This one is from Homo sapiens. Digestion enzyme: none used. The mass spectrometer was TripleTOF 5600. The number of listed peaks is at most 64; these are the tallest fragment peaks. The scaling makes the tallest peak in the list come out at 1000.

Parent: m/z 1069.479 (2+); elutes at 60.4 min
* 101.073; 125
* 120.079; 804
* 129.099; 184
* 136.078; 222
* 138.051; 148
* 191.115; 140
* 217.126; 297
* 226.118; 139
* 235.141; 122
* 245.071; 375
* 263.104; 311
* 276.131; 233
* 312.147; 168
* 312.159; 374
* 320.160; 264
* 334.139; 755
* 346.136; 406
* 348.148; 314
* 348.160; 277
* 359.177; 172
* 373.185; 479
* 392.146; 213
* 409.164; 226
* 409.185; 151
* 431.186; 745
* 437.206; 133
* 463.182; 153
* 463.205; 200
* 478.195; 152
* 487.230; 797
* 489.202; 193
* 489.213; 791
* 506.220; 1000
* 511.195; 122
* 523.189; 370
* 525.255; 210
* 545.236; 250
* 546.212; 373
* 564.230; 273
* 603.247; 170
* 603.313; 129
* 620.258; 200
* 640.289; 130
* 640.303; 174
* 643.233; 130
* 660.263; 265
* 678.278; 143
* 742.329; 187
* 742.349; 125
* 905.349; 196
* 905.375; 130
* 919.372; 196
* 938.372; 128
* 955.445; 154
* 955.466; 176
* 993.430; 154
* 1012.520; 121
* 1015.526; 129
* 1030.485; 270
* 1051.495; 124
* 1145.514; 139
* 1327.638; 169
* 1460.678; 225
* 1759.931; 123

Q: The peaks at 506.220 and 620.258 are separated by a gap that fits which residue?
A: gap=114.038; residue=asparagine (N); residue mass=114.043

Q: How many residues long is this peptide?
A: Length: 19 residues.

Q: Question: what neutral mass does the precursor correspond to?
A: The calculation (m/z − 1.00728) × 2 returns 2136.943 Da.

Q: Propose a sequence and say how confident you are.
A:
1) [Acetyl]-SAFDTNPFADPVDVNPFQD	near certain

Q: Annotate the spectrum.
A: y4 = 506.22 | F immonium = 120.08 | internal-NPFQ = 487.23 | internal-AFD = 334.14 | internal-PFAD = 431.19 | internal-PFQ = 373.19 | y2-NH3 = 245.07 | internal-DPV = 312.16 | b5-H2O = 546.21 | b3 = 348.16 | b5 = 564.23 | y9 = 1030.49 | b6-H2O = 660.26 | a3 = 320.16 | y3 = 409.16 | y13 = 1460.68 | y3-NH3 = 392.15 | y5 = 620.26 | y4-NH3 = 489.20 | internal-NPF = 359.18 | y5-NH3 = 603.25 | b9 = 993.43 | b4 = 463.18 | internal-FDTN = 478.20 | b6 = 678.28 | y10 = 1145.51 | b8-NH3 = 905.38 | Q immonium = 101.07

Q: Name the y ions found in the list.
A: y3, y4, y5, y9, y10 and y13.

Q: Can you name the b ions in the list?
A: b3, b4, b5, b6 and b9.